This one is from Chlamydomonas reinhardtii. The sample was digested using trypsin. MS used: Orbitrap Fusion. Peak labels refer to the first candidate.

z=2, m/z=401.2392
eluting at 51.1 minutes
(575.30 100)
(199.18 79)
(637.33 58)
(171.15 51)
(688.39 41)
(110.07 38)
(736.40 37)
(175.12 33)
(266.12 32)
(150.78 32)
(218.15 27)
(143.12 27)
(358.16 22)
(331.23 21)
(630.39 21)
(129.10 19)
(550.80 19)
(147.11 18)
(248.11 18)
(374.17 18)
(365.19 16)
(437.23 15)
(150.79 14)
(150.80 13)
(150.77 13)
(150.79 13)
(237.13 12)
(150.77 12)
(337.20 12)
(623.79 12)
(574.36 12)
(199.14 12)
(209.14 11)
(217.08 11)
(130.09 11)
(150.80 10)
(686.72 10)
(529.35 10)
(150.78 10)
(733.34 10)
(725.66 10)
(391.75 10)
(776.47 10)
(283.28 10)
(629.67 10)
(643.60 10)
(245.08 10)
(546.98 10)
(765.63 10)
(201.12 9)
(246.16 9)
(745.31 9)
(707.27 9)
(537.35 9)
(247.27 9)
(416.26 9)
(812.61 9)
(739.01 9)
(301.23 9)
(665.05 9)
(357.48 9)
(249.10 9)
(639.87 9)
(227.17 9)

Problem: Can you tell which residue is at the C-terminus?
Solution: Lysine (K).

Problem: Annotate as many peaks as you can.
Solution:
129.10,y1-H2O
130.09,y1-NH3
147.11,y1
199.18,a2
201.12,y2-NH3
218.15,y2
227.17,b2
331.23,y3
358.16,int(IED)
575.30,y5
688.39,y6

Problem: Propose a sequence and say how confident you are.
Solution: LIEDLAK
Estimated confidence: good, 95%

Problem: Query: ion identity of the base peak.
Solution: The peak at m/z 575.30 is assigned to y5, which represents the last 5 residues (EDLAK), charge 1+.